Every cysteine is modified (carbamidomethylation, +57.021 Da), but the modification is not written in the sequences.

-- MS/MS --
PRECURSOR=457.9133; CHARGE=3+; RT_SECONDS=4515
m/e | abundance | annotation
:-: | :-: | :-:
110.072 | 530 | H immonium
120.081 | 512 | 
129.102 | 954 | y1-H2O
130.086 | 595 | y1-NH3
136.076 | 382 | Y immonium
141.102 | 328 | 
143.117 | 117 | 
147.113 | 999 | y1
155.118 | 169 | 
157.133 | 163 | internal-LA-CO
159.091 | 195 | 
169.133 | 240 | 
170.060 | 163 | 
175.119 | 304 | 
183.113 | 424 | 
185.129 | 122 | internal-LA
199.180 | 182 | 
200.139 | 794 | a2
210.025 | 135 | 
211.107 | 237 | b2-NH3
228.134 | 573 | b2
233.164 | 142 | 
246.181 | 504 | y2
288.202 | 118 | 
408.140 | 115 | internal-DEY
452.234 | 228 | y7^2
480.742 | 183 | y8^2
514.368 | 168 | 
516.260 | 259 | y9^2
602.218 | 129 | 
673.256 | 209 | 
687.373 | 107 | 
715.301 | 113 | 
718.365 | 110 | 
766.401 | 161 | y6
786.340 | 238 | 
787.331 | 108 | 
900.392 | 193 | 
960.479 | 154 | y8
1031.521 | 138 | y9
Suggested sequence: INLAGHDEYIVK [near certain]
Mods: none | Chemical formula: C62H98N16O19 | Mass error: -1.0 ppm | Share of listed intensity explained: 62% | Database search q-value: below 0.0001 | Measured neutral mass: 1370.718 Da

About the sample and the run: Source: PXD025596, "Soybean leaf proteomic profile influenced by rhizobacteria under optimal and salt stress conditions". Organism of origin: Glycine max. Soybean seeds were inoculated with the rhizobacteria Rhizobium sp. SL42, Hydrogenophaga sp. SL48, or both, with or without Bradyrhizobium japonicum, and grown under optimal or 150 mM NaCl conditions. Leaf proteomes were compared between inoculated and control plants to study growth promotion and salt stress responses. Recorded for this sample: material: leaf; setting: growth chamber, vermiculite; time: 28 days after planting. Cleaved with trypsin. Instrument for these spectra: Q Exactive HF.